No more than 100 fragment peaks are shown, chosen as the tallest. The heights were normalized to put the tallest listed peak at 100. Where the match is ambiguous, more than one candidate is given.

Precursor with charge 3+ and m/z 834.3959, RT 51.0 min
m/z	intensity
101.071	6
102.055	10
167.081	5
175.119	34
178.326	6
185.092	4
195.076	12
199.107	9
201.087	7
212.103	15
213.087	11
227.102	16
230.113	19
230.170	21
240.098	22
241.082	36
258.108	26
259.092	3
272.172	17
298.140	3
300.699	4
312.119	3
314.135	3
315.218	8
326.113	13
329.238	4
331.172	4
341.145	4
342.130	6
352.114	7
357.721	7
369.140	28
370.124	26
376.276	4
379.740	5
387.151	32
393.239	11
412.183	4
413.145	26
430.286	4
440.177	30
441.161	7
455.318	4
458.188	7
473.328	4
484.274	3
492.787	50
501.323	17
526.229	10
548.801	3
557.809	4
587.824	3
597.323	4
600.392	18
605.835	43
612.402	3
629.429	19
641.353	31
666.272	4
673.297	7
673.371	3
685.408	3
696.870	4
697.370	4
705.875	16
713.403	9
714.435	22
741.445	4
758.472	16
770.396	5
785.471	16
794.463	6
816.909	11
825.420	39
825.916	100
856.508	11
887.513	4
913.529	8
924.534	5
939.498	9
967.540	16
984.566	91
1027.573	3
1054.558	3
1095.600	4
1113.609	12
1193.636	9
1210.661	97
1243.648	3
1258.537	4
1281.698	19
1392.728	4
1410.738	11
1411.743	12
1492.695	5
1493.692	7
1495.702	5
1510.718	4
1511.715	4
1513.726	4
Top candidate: (tmt)-VTAVNAAGNSEPSEASNFISC(triox)R [0.40]
Precursor neutral mass: 2500.166 Da
Annotation: 102.055 Imm-E, 175.119 y1, 230.170 cleaved tag, 326.113 y2, 329.238 b1, 413.145 y3, 430.286 b2, 473.328 a3, 501.323 b3, 526.229 y4, 600.392 b4, 673.297 y5, 714.435 b5, 785.471 b6, 856.508 b7, 913.529 b8, 1027.573 b9, 1243.648 b11, 1258.537 y11

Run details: Derived from Mus musculus. Experimental condition: strain: C57BL/6J; material: quadriceps muscle; extract: TiO2 phosphopeptide enrichment (acetyl-lysine flow-through); sex: male; mixed groups: young, aged, aged + Corylin, pooled reference. The proteins underwent trypsin digestion. The instrument was Orbitrap Fusion Lumos.